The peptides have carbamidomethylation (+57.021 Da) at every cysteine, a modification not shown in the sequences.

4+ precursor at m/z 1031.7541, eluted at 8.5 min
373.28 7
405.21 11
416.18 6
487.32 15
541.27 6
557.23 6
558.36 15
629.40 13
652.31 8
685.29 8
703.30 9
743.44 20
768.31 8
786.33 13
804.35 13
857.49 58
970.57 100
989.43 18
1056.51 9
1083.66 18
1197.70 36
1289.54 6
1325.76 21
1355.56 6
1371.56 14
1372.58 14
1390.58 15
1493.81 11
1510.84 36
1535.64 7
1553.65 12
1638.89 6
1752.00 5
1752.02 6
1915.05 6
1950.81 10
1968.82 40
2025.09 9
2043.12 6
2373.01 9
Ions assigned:
373.28,y3
405.21,internal-IQY
416.18,internal-SEQA
487.32,y4
557.23,b7-H2O
558.36,y5
629.40,y6
685.29,b9-H2O
703.30,b9
743.44,y7
786.33,b10-H2O
804.35,b10
857.49,y8
970.57,y9
989.43,b12
1083.66,y10
1197.70,y11
1289.54,b15
1325.76,y12
1372.58,b16-H2O
1390.58,b16
1493.81,y14-NH3
1510.84,y14
1535.64,b17-H2O
1553.65,b17
1638.89,y15
1915.05,y17
1950.81,b21-H2O
1968.82,b21
2043.12,y18
2373.01,b24
Top hit: NGTSGASGATGQN[Deamidated]GQTYSEQAIQYLQGQQNILNNAANLLK
Match confidence: 90%
Alternative assignments: NGTSGASGATGQNGQ[Deamidated]TYSEQAIQYLQGQQNILNNAANLLK, 5%
The fragments leave the site open.
Mass error: +0.7 ppm; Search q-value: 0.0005; Protein: Outer membrane porin and adhesin HopC putative signal peptide (NCTC13094_01042, A0A377RUY5); Location: 192-231

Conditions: Conditions of this sample: organism: Helicobacter pylori. Peptides were produced with trypsin as the protease.